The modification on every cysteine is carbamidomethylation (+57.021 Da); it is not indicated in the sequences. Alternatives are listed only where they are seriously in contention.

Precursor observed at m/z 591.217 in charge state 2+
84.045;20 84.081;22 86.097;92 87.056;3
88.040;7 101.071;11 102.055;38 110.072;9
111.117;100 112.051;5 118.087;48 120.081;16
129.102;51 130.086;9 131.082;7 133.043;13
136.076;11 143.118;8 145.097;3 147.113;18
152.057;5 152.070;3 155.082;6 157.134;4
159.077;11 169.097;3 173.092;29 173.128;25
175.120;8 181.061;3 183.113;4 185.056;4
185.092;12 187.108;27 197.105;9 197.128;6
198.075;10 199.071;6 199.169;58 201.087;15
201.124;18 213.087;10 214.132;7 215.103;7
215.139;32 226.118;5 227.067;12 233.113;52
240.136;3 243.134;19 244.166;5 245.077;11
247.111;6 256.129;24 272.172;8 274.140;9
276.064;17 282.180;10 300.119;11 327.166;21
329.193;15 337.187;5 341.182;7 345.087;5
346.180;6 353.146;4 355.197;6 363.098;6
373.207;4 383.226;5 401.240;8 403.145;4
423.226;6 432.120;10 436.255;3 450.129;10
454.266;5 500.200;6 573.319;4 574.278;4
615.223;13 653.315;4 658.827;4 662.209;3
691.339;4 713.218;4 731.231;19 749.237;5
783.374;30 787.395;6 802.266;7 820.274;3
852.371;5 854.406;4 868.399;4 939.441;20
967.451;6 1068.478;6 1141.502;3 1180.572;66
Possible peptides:
1. CDSSPDSAEDV	confident, 99%
Mods: only the fixed ones
Elemental formula: C44H68N12O24S
Calculated monoisotopic mass: 1180.4190 Da
Share of listed intensity explained: 20%
Bond coverage: 8 of 10
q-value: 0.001
Protein: Alpha-2-HS-glycoprotein (AHSG, P12763)
Residues: 132-142
Taxon: Bos taurus
Precursor neutral mass: 1180.419 Da
Cleavage: one end was not made by the enzyme
Assigned peaks: 84.045 is E-H2O immonium | 88.040 is D immonium | 102.055 is E immonium | 118.087 is y1 | 133.043 is a1 | 215.103 is y2-H2O | 233.113 is y2 | 276.064 is b2 | 345.087 is b3-H2O | 363.098 is b3 | 432.120 is b4-H2O | 450.129 is b4 | 662.209 is b6 | 731.231 is b7-H2O | 749.237 is b7 | 802.266 is b8-H2O | 820.274 is b8

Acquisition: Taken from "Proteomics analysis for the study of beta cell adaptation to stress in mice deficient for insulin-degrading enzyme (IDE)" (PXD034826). The sample derives from Mus musculus. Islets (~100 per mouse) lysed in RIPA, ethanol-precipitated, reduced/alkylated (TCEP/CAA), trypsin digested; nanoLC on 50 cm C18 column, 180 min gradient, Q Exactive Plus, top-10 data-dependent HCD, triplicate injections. Conditions of this sample: strain: NOD; material: pancreatic islets. The protease here was trypsin. Fragments with a clear isotope pattern were recalculated as singly charged ions.